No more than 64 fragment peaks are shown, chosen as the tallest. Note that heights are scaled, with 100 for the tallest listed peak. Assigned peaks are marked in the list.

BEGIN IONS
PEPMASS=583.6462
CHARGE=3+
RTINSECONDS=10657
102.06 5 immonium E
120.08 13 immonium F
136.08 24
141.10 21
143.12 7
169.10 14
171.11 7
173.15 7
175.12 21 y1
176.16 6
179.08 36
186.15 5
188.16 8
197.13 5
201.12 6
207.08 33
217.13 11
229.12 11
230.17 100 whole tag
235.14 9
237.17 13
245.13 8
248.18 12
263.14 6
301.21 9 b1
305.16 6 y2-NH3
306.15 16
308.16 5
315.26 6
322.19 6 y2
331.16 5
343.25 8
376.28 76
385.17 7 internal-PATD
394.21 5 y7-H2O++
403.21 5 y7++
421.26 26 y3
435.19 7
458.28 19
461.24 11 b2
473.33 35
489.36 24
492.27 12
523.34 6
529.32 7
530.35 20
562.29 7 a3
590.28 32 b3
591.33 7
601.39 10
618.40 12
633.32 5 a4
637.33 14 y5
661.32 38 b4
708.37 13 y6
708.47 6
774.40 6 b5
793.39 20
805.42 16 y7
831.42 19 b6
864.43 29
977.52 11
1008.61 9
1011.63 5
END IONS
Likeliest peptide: [+229.1629]-AC[+57.0215]EALGLPATDVFR (0.99)
Modified residues: a TMT 6/10/11-plex tag on the N-terminus and carbamidomethylation on C2 | Precursor mass error: +2.2 ppm | Matched intensity: 37% | Backbone bonds with an ion: 12 of 13 | Neutral mass: 1747.917 Da | Residues the ladder does not order: T10-D11

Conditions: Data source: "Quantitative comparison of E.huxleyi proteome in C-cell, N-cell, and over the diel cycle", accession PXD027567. Sample species: Emiliania huxleyi. Digestion of the proteins employed trypsin. Acquisition details: instrument Q Exactive HF, fragmentation HCD.